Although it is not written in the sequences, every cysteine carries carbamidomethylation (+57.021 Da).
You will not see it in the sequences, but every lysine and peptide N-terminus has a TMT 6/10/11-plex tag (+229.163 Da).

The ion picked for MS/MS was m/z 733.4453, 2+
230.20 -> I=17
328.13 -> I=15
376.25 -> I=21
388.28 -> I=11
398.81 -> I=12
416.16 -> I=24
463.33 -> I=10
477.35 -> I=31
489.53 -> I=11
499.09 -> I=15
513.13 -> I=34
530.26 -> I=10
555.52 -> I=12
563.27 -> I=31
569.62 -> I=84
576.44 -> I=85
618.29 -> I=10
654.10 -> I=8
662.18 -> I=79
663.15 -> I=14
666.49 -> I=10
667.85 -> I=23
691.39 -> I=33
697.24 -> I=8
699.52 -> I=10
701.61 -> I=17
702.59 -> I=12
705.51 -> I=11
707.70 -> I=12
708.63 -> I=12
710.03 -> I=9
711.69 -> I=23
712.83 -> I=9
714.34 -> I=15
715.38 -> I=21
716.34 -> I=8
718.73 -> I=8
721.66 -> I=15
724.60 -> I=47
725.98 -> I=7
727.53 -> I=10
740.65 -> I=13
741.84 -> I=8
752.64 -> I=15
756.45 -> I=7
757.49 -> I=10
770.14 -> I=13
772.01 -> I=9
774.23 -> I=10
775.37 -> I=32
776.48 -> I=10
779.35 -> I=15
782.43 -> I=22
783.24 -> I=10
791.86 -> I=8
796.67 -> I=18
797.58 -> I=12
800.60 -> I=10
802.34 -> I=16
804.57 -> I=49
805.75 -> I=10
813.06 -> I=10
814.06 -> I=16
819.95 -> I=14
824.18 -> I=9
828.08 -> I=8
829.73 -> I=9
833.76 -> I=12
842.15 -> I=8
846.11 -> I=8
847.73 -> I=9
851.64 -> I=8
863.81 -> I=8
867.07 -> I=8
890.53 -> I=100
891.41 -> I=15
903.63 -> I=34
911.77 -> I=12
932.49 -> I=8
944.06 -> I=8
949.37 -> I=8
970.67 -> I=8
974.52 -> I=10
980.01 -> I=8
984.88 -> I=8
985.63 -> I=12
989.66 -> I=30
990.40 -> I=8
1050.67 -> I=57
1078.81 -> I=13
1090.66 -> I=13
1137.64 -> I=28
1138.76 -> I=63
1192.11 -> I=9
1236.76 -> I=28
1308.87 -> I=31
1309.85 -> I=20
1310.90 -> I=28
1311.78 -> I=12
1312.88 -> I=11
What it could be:
1) WFVLDVTK 99%
Mods: only the fixed ones
Theoretical neutral mass: 1464.8746 Da
Intensity explained: 35%
Backbone bonds with an ion: 7 of 7
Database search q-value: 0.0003
From protein: Myotubularin-related protein 13 (SBF2, Q86WG5)
Location: 1764-1771
Precursor neutral mass: 1464.876 Da
Residues whose order the peaks leave open: none
Explained peaks:
376.25	y1
388.28	a1
416.16	b1
477.35	y2
563.27	b2
576.44	y3
691.39	y4
724.60	prec-H2O^2
757.49	b4-H2O
775.37	b4
776.48	b4 isotope
804.57	y5
805.75	y5 isotope
890.53	b5
891.41	b5 isotope
903.63	y6
989.66	b6
1050.67	y7
1090.66	b7

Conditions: Taxon: Homo sapiens. Protease for the digest: trypsin. MS instrument: Orbitrap Fusion | fragmentation: CID. Fragments were measured at unit resolution, so match them within 0.5 m/z.